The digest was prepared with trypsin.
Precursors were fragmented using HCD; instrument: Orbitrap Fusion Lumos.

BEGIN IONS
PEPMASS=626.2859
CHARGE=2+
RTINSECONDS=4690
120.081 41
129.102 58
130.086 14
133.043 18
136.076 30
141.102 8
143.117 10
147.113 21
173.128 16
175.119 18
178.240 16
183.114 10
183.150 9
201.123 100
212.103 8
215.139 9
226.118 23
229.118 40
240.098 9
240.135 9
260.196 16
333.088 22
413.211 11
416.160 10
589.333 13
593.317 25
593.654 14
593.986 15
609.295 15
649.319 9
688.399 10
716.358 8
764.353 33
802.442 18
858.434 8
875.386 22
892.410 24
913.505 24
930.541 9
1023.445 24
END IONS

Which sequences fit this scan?
  DLMQDMEELK (prob. 0.99)

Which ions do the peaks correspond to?
ion	m/z
y1+	147.113
y2+	260.196
y5+	649.319
y6+	764.353
y7+	892.410
y8+	1023.445
b2+	229.118
y1-H2O+	129.102
y1-NH3+	130.086
y7-NH3+	875.386
a2+	201.123

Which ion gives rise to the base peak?
Ion: a2+. m/z: 201.123. Corresponds to the first 2 residues (DL), charge 1+, minus CO.